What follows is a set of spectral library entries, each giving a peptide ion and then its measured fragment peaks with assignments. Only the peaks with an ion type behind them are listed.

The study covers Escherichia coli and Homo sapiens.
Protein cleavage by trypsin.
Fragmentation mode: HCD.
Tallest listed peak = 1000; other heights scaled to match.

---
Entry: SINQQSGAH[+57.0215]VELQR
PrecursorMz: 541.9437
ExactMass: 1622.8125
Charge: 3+
data:
- [101.071, 85, "imm(Q)"]
- [102.056, 36, "imm(E)"]
- [110.072, 92, "imm(H)"]
- [112.087, 62, "imm(R-NH3)"]
- [129.066, 29, "int(GA)"]
- [158.093, 47, "y_1-NH3"]
- [173.129, 1000, "a_2"]
- [175.119, 226, "y_1"]
- [201.123, 131, "b_2"]
- [243.109, 122, "int(NQ)"]
- [286.151, 31, "y_2-NH3"]
- [303.177, 40, "y_2"]
- [410.176, 30, "int(SGAH[+57.0215])"]
- [416.261, 85, "y_3"]
- [419.732, 90, "y_6++"]
- [455.246, 34, "y_7++"]
- [483.761, 101, "y_8++"]
- [527.276, 225, "y_9++"]
- [545.306, 124, "y_4"]
- [582.304, 64, "y_10-H2O++"]
- [582.793, 180, "y_10-NH3++"]
- [591.302, 37, "y_10++"]
- [644.375, 144, "y_5"]
- [646.331, 53, "y_11-H2O++"]
- [646.821, 125, "y_11-NH3++"]
- [703.842, 62, "y_12-NH3++"]
- [704.342, 71, "y_12-NH3++ 13C"]
- [712.356, 112, "y_12++"]
- [838.454, 96, "y_6"]
- [966.509, 77, "y_8"]
- [1053.548, 129, "y_9"]
- [1181.594, 36, "y_10"]
How sure: 90%